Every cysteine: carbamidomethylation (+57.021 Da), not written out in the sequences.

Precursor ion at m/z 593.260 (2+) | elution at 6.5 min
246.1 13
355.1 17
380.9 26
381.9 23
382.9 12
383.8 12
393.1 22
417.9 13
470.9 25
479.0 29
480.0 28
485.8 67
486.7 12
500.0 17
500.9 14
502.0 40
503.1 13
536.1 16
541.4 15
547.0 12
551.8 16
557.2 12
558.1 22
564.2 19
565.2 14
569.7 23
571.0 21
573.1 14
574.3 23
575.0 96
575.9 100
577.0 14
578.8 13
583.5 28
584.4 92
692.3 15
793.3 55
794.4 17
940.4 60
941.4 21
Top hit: NMFTQCQTR
Confidence: 99%
Competing matches: none
Formula: C47H76N16O16S2 | Calculated monoisotopic mass: 1184.5067 Da | Cleavages seen: 4 of 8 | Source protein: Phosphatidylinositide phosphatase SAC2 (Inpp5f, Q8CDA1) | Order not shown by the fragments: N1-M2, C6-R9
Assignments: 246.1 [b2]; 393.1 [b3]; 470.9 [y7²⁺]; 564.2 [y4]; 584.4 [parent-H2O²⁺]; 692.3 [y5]; 793.3 [y6]; 794.4 [y6 iso1]; 940.4 [y7]; 941.4 [y7 iso1]

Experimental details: Taxonomy: Mus musculus. Conditions of this sample: strain: Neuro2a; material: cells; treatment: biotin; extract: streptavidin pull-down, SDS-PAGE gel slice, in-gel trypsin digest; method: nanoLC C18, LTQ-Orbitrap Velos Pro, data-dependent CID. Proteolytic enzyme: trypsin. Fragments were measured at unit resolution, so match them within 0.5 m/z.